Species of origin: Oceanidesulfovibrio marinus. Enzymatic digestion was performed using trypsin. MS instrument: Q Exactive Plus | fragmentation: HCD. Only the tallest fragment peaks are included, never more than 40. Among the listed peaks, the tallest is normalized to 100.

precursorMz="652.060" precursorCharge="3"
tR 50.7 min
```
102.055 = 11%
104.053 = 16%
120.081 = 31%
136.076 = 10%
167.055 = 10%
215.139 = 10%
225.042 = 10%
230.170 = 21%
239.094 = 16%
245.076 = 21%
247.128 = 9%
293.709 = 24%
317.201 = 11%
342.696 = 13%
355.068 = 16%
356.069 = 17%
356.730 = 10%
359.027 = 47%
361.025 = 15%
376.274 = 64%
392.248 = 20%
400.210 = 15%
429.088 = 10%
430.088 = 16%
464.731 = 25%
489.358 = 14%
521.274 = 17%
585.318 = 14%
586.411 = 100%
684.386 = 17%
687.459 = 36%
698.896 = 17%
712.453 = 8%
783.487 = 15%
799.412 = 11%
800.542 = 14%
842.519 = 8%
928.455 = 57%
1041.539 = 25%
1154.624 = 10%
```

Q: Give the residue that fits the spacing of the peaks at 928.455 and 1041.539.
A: Subtraction gives 113.084, which matches the residue mass of leucine or isoleucine (L/I) (113.084).

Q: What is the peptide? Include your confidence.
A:
1. (+229.16)-SPGNVDEIILTPIK(+229.16) - almost certain

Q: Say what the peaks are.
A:
102.055 immonium E
215.139 int. LT
230.170 intact tag
245.076 int. DE
293.709 y3++
317.201 b1
376.274 y1
489.358 y2
585.318 b4
586.411 y3
684.386 b5
687.459 y4
799.412 b6
800.542 y5
928.455 b7
1041.539 b8
1154.624 b9

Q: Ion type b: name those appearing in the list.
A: b1, b4, b5, b6, b7, b8 and b9.